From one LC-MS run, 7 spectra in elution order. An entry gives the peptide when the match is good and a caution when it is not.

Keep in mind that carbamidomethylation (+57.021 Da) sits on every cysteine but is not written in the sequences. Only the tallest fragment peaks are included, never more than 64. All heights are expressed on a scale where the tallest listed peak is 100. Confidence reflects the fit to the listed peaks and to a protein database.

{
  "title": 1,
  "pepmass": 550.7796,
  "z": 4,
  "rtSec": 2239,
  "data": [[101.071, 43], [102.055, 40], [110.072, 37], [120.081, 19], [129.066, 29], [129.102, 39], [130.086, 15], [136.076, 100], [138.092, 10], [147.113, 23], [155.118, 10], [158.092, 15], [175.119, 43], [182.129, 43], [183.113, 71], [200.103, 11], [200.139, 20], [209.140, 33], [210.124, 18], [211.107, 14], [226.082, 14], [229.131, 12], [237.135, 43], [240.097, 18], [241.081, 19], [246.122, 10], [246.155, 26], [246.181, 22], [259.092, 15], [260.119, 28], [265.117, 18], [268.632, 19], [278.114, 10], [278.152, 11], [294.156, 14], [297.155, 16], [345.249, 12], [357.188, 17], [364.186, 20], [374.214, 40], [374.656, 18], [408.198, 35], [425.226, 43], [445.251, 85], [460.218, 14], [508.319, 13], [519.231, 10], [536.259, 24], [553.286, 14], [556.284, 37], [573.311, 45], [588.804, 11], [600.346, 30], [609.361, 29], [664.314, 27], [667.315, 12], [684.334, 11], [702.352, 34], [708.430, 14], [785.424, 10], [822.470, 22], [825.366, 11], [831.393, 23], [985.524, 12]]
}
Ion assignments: y(1) +R = 175.119, y(2) +A = 246.155, y(3) +Q = 374.214, y(4) +A = 445.251, y(5) +Q = 573.311, y(6) +E = 702.352, y(7) +E = 831.393, y(1)-NH3 = 158.092, y(2)-NH3 = 229.131, y(3)-NH3 = 357.188, y(5)-NH3 = 556.284, b(2)-H2O = 210.124, b(2)-NH3 = 211.107, b(7)-NH3 = 825.366, a(1) = 101.071, a(2) = 200.139, imm E = 102.055
Best hit: QVEEAERLKQSAEEQAQAR - 0.90
Mass error: +0.6 ppm; Bonds covered: 7 of 18; Protein's organism: Homo sapiens; Order taken from the database: Q1-A12

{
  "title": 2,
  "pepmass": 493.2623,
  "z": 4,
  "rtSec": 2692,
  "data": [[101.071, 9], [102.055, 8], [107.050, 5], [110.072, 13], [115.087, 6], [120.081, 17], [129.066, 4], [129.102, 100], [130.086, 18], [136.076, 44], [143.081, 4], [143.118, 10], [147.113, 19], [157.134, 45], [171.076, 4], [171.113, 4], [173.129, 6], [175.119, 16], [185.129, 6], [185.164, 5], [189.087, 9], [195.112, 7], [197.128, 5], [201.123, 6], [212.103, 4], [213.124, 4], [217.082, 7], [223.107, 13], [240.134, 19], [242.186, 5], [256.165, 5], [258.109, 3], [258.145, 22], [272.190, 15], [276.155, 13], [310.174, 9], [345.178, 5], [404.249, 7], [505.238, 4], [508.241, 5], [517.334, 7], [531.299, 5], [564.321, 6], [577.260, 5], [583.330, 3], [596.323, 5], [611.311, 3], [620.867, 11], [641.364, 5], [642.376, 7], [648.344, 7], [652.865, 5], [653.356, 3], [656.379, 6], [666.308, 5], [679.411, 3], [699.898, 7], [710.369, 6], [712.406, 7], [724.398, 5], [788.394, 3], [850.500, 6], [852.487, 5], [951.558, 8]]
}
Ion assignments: y(1) +K = 147.113, y(2) +E = 276.155, y(3) +K = 404.249, y(4) +L = 517.334, y(9)++ = 596.323, y(10)++ +L = 652.865, b(2) +KE = 258.145, b(3) +S = 345.178, b(4) +Y = 508.241, b(6) +SA = 666.308, y(1)-H2O = 129.102, y(1)-NH3 = 130.086, y(9)-CH4SO++ = 564.321, y(10)-CH4SO++ = 620.867, b(2)-H2O = 240.134, b(5)-H2O = 577.260, imm E = 102.055, imm Y = 136.076
Best hit: KESYSALM[Oxidation]RELELKEK - 0.99
Mass error: +0.5 ppm; Bonds covered: 9 of 15; Protein's organism: Homo sapiens; Order taken from the database: K1-E2, S5-A6, M8-E12

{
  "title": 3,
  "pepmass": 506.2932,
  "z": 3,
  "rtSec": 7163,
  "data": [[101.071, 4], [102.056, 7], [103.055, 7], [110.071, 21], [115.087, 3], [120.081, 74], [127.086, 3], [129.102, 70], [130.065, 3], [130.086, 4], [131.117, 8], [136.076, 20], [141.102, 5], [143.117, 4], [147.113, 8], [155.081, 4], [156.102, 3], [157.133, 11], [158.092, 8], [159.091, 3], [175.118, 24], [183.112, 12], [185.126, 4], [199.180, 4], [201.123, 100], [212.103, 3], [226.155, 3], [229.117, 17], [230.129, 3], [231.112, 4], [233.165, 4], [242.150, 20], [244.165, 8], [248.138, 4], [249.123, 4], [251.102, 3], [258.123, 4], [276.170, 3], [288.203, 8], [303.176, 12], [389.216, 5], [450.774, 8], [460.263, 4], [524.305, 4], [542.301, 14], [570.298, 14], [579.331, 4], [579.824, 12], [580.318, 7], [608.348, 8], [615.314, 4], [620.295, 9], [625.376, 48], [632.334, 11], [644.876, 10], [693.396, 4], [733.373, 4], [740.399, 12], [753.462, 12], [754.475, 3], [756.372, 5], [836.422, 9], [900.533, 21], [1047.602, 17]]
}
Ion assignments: y(1) +K = 147.113, y(2) +P = 244.165, y(5) +PRQ = 625.376, y(6) +K = 753.462, y(7) +F = 900.533, y(7)++ = 450.774, y(8) +F = 1047.602, y(8)++ = 524.305, y(10)++ +LQ = 644.876, b(2) +DL = 229.117, y(1)-H2O = 129.102, y(1)-NH3 = 130.086, y(2)-H2O = 226.155, y(5)-NH3 = 608.348, y(9)-NH3++ = 579.824, a(2) = 201.123, int(LQ) = 242.150, int(FK) = 276.170, int(LQF) = 389.216, imm Q = 101.071, imm F = 120.081
Best hit: DLLQFFKPRQPK - 0.99
Mass error: +1.0 ppm; Bonds covered: 7 of 11; Protein's organism: Homo sapiens; Order taken from the database: D1-L2, L3-Q4, P8-Q10

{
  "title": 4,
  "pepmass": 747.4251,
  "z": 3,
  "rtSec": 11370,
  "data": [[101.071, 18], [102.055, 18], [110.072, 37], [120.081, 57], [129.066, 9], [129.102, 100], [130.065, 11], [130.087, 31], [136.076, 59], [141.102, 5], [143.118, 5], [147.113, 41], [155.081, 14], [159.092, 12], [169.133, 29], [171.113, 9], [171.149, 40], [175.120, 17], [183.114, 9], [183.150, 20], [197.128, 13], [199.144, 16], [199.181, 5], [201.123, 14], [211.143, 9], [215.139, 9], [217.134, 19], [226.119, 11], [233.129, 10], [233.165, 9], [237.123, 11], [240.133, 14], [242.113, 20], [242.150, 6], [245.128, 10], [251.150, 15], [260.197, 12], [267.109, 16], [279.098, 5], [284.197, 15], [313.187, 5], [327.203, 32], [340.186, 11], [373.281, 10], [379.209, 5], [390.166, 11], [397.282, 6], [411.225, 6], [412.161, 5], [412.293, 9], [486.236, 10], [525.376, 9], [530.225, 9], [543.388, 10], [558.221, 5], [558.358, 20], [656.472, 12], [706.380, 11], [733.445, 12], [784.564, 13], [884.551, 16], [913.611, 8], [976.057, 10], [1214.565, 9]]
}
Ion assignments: y(1) +K = 147.113, y(2) +I = 260.197, y(3) +L = 373.281, y(5) +GI = 543.388, y(6) +L = 656.472, y(7) +K = 784.564, y(8) +E = 913.611, b(2) +VV = 199.144, b(3) +Q = 327.203, b(10) = 1214.565, y(1)-H2O = 129.102, y(1)-NH3 = 130.087, a(2) = 171.149, int(LGI) = 284.197, int(QLH) = 379.209, int(LGIL) = 397.282, int(KLGI) = 412.293, imm Q = 101.071, imm E = 102.055, imm H = 110.072, imm Y = 136.076
Best hit: VVQLHEYSEELEKLGILIK - 0.99
Mass error: +3.2 ppm; Bonds covered: 10 of 18; Protein's organism: Homo sapiens; Order taken from the database: L4-E10, G15-I16

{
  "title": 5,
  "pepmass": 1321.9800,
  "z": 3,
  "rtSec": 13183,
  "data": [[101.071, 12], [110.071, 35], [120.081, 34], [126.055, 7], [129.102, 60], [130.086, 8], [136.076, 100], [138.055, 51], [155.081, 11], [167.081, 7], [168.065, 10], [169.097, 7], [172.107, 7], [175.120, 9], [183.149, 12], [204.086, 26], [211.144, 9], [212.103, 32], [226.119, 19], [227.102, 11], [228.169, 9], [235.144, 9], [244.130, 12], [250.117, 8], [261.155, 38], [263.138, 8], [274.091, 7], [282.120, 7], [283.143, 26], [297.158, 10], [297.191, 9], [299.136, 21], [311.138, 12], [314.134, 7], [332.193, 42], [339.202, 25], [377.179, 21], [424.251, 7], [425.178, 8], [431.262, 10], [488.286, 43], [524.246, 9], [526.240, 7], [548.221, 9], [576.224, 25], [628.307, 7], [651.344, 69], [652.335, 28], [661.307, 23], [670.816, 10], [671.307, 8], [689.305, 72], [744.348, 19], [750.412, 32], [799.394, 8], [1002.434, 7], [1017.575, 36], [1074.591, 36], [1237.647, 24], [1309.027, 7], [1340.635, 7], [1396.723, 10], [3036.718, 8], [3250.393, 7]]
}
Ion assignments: y(2) +NK = 261.155, y(3) +A = 332.193, y(4) +V = 431.262, y(5) +G = 488.286, y(6) +Y = 651.344, y(7) +V = 750.412, y(10) +PGL = 1017.575, y(11) +G = 1074.591, y(12) +Y = 1237.647, b(5) = 576.224, b(6) +I = 689.305, b(9) +PES = 1002.434, b(12) +PLQ = 1340.635, b(12)++ = 670.816, b(13)++ +F = 744.348, y(1)-H2O = 129.102, y(1)-NH3 = 130.086, y(2)-NH3 = 244.130, b(6)-H2O = 671.307, int(GP) = 155.081, int(IP-CO) = 183.149, int(IP) = 211.144, int(PN) = 212.103, int(PE) = 227.102, int(YV-CO) = 235.144, int(YV) = 263.138, int(GSH) = 282.120, int(FY-CO) = 283.143, int(PNS) = 299.136, int(FY) = 311.138, int(PES) = 314.134, int(PLQ) = 339.202, int(YVN) = 377.179, int(FYVN) = 524.246, imm Q = 101.071, imm H = 110.071, imm F = 120.081, imm Y = 136.076
Best hit: YMGSHIPESPLQFYVNYPNSGSVSAYGPGLVYGVANK picked at isotope +1 - 0.85
Bonds covered: 14 of 36; Protein's organism: Homo sapiens; Order taken from the database: Y1-H5, P7-S9, P10-Q12, Y14-A25, P28-L30, N36-K37

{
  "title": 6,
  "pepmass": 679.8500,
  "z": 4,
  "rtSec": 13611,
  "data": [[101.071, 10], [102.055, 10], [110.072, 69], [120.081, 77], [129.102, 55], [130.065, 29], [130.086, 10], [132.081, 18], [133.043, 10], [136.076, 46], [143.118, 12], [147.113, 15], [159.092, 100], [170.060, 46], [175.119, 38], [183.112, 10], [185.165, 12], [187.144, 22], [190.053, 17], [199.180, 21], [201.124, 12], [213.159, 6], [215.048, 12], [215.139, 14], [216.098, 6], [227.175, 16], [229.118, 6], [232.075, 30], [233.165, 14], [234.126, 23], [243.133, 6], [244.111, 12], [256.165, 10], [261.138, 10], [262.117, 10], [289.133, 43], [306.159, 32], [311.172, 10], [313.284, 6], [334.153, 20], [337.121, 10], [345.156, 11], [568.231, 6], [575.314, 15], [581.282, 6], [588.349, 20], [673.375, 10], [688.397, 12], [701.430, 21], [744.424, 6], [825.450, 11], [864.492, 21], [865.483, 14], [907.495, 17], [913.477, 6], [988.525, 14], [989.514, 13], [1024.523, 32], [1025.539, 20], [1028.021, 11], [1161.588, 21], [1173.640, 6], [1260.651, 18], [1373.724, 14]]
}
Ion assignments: y(1) +R = 175.119, y(5) = 588.349, y(6) +L = 701.430, y(7) +Y = 864.492, y(8) +C = 1024.523, y(9) +H = 1161.588, y(10) +V = 1260.651, y(11) +L = 1373.724, y(15)++ = 913.477, b(2) +WF = 334.153, a(2) = 306.159, int(LS-H2O) = 183.112, int(LV-CO) = 185.165, int(TI-CO) = 187.144, int(IL-CO) = 199.180, int(LS) = 201.124, int(LV) = 213.159, int(TI) = 215.139, int(NT) = 216.098, int(IL) = 227.175, int(LD) = 229.118, int(FN) = 262.117, imm H = 110.072, imm F = 120.081, imm C(cam) = 133.043, imm Y = 136.076, imm W = 159.092
Best hit: WFNTILDDSHLLVHCYLSNLVR picked at isotope +1 - 0.90
Bonds covered: 10 of 21; Protein's organism: Homo sapiens; Order taken from the database: W1-F2, N3-D7, D8-L11, S18-V21

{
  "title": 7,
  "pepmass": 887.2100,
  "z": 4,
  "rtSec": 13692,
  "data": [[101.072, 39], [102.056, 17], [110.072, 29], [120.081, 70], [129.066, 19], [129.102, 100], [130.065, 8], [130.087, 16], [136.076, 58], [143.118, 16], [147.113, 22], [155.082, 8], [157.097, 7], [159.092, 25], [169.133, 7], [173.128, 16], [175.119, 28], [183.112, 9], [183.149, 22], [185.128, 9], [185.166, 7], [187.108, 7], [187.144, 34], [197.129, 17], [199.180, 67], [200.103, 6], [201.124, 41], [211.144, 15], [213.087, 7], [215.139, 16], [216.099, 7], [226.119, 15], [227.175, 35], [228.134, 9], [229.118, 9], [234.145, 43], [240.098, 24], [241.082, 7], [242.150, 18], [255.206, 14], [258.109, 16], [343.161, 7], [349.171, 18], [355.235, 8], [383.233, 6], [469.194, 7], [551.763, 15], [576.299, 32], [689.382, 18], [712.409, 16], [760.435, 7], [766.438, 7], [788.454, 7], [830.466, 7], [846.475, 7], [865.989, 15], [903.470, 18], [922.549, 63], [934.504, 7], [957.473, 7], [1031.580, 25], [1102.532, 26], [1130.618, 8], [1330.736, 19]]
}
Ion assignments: y(1) +K = 147.113, y(2) +S = 234.145, y(3) +D = 349.171, y(6) +GAV = 576.299, y(7) +I = 689.382, y(8) +V = 788.454, y(9) +D = 903.470, y(10) +K = 1031.580, b(2) +IL = 227.175, b(3) +Q = 355.235, b(9) = 1102.532, b(9)++ = 551.763, y(1)-H2O = 129.102, y(1)-NH3 = 130.087, a(2) = 199.180, int(GAV) = 228.134, int(IGA) = 242.150, int(NEV) = 343.161, imm Q = 101.072, imm E = 102.056
Best hit: ILQCTKDNEVEQEDLAQSLSLVKDVIGAVDSK picked at isotope +1 - 0.80; alternatively ILQCTKDNEVEQEDLAQ[Deamidated]SLSLVKDVIGAVDSK - 0.10
Protein's organism: Homo sapiens

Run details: Sample source (organism): Homo sapiens. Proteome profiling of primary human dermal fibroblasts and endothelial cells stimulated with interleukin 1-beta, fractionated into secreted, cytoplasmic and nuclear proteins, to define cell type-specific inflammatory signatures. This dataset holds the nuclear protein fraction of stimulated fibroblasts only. Sample conditions: material: fibroblast cells; treatment: interleukin 1-beta; extract: nuclear protein fraction; method: data-dependent LC-MS/MS, Q Exactive, label-free. Proteins were digested with trypsin. Which fragmentation method? HCD.